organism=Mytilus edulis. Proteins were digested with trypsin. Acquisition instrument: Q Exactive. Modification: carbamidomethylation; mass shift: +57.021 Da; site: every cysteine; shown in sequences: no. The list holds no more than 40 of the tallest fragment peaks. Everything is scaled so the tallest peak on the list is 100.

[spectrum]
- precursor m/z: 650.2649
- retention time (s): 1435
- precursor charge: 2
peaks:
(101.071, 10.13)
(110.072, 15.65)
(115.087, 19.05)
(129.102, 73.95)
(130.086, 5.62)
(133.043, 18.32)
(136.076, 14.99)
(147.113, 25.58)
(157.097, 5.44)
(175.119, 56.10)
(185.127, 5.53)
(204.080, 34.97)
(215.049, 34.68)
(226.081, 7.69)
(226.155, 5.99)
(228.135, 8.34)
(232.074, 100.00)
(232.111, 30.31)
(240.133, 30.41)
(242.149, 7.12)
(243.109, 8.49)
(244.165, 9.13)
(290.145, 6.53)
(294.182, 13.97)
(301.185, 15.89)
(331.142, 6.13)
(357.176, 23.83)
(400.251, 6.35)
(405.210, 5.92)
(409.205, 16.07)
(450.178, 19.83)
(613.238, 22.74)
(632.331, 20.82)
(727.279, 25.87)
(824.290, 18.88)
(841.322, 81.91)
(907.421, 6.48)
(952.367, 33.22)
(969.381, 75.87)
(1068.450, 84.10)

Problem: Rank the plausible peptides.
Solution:
1) ACVQNNYCDR | confident, 99%

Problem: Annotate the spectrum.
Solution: 175.119 -> y1+; 290.145 -> y2+; 450.178 -> y3+; 613.238 -> y4+; 727.279 -> y5+; 841.322 -> y6+; 969.381 -> y7+; 1068.450 -> y8+; 232.074 -> b2+; 331.142 -> b3+; 824.290 -> y6-NH3+; 204.080 -> a2+; 228.135 -> internal VQ; 243.109 -> internal QN; 101.071 -> imm Q; 133.043 -> imm C(cam); 136.076 -> imm Y